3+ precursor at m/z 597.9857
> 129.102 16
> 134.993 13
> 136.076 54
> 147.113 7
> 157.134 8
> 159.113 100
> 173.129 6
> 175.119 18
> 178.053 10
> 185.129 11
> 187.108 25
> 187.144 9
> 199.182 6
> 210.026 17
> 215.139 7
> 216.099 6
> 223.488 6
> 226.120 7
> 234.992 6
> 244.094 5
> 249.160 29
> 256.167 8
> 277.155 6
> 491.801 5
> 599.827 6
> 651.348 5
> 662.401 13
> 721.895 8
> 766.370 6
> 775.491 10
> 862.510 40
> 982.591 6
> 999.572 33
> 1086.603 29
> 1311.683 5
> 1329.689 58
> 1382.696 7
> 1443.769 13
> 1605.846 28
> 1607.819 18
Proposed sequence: SVYIDQSHSLNLFLR
Posterior probability: 99%
PTMs: none
Theoretical neutral mass: 1790.9315 Da
Precursor error: +2.1 ppm
Cleavages seen: 9 of 14
Order not fixed by the main ion series: S1-V2, D5-Q6, N11-L14
Peak annotations:
159.113 → a2
1329.689 → y11
136.076 → immonium Y
862.510 → y7
999.572 → y8
1086.603 → y9
249.160 → internal YI-CO
1605.846 → y13
187.108 → b2
175.119 → y1
662.401 → y5
775.491 → y6
721.895 → y12++
216.099 → internal QS
277.155 → internal YI
1311.683 → y11-H2O
244.094 → internal DQ

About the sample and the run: Organisms in this study: Chlamydomonas reinhardtii and Saccharomyces cerevisiae. enzyme=trypsin. Instrument | Q Exactive HF. The software merged each recognised isotope cluster into one peak at charge 1.